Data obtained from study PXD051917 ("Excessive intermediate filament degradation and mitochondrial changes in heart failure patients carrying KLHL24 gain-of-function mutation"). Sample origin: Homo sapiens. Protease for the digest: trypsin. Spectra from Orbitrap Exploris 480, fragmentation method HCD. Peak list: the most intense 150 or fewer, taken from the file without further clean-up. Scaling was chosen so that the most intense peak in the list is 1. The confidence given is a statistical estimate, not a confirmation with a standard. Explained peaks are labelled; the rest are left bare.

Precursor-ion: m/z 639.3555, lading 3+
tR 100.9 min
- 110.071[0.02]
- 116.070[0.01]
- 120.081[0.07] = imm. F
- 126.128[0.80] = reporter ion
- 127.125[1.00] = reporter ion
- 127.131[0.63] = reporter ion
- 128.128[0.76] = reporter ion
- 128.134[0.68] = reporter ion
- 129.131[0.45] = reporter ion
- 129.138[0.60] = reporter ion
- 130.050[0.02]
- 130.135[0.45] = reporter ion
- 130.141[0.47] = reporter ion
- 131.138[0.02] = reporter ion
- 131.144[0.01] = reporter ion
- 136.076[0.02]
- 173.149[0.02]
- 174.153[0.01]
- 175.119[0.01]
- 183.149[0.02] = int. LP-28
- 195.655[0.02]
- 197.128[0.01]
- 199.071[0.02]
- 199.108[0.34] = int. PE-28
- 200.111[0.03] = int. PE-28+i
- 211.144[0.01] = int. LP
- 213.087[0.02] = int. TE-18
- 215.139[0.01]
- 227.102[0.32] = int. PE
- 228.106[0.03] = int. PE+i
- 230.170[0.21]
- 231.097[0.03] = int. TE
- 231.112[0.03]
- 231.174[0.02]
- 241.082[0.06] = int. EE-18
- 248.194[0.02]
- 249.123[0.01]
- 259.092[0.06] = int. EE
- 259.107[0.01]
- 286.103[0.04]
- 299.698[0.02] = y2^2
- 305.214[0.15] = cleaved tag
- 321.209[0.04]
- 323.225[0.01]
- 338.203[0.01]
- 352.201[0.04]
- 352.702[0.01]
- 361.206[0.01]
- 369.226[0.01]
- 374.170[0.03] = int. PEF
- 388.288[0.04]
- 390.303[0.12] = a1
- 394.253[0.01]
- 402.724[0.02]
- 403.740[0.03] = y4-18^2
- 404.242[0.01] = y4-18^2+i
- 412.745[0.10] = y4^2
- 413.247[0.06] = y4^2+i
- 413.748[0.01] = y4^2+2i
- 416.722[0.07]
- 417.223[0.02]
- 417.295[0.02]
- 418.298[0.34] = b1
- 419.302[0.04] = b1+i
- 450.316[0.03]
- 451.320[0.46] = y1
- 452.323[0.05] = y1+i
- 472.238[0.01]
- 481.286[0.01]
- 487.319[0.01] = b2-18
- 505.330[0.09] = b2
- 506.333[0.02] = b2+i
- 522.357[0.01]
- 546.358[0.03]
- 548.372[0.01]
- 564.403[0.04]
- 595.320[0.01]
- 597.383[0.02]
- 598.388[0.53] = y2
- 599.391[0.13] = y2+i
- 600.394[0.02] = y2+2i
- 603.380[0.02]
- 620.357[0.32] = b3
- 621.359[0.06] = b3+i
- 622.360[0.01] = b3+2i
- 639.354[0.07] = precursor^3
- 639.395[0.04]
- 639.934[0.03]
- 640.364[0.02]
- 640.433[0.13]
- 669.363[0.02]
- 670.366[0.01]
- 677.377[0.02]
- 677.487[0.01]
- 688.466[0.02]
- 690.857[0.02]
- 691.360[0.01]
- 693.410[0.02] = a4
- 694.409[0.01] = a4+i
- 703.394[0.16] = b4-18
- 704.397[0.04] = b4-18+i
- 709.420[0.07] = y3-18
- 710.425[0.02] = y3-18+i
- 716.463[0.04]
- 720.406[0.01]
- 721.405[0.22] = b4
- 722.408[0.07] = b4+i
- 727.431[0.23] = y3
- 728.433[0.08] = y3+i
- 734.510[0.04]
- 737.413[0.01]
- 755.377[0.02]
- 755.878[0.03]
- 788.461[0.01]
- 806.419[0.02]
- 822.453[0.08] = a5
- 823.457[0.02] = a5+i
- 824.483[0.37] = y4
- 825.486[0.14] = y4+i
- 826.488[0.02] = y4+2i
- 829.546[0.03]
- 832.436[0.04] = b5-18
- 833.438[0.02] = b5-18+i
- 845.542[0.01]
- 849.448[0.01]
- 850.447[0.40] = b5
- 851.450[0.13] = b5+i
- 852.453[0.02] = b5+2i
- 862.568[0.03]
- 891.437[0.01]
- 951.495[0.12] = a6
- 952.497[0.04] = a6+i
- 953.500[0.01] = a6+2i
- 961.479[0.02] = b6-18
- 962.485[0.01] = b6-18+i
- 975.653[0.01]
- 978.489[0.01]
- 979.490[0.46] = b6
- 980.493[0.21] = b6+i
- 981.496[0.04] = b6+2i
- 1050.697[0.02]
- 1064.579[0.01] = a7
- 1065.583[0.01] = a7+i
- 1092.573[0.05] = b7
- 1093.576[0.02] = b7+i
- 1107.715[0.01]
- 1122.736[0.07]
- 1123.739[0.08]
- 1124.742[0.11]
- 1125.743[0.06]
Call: [+304.2071]-ISDTEELPEFK[+304.2071] (confidence 99%)
Molecular formula: C74[13C]14H140N14[15N]4O28 | Explained intensity: 87% | Bonds covered: 10 of 10 | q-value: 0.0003 | Protein match: Phosphorylase b kinase regulatory subunit beta (PHKB, Q93100) | Taxon: Homo sapiens | Precursor neutral mass: 1915.045 Da | Stretches of unproven order: none